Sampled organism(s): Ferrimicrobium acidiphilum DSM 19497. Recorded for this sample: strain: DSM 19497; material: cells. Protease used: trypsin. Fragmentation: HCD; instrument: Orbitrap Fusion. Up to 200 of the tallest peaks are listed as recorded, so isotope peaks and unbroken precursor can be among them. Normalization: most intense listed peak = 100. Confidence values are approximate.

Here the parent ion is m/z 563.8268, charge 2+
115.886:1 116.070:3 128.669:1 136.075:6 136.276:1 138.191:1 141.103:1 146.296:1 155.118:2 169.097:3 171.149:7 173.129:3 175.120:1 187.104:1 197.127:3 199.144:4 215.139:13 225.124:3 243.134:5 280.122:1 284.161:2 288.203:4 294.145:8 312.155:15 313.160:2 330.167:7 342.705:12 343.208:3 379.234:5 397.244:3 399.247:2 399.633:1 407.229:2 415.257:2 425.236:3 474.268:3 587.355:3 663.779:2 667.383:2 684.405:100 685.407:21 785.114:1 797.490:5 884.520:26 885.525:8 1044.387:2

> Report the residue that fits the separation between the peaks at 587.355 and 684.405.
Here the gap is 97.050, a match for proline (P) with its residue mass of 97.053.

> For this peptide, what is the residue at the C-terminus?
Arginine, written R.

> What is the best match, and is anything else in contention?
ELSIPLGELR [almost certain, 99%]

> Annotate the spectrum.
175.12 y1 +R | 288.20 y2 +L | 474.27 y4 +GE | 587.36 y5 +L | 684.41 y6 +P | 342.71 y6^2 | 797.49 y7 +I | 399.25 y7^2 | 884.52 y8 +S | 243.13 b2 +EL | 330.17 b3 +S | 667.38 y6-NH3 | 225.12 b2-H2O | 312.16 b3-H2O | 425.24 b4-H2O | 215.14 a2 | 313.16 b3-H2O+i | 343.21 y6^2+i | 685.41 y6+i | 885.53 y8+i

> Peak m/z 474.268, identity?
m/z 474.268 is due to y4, that is, the last 4 residues (GELR), charge 1+.

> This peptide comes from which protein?
Nickel pincer cofactor biosynthesis protein LarC (FEAC_16440, A0A0D8FTF5), residues 349 to 358.

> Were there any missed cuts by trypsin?
No missed sites.

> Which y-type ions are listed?
y1, y2, y4, y5, y6, y7 and y8.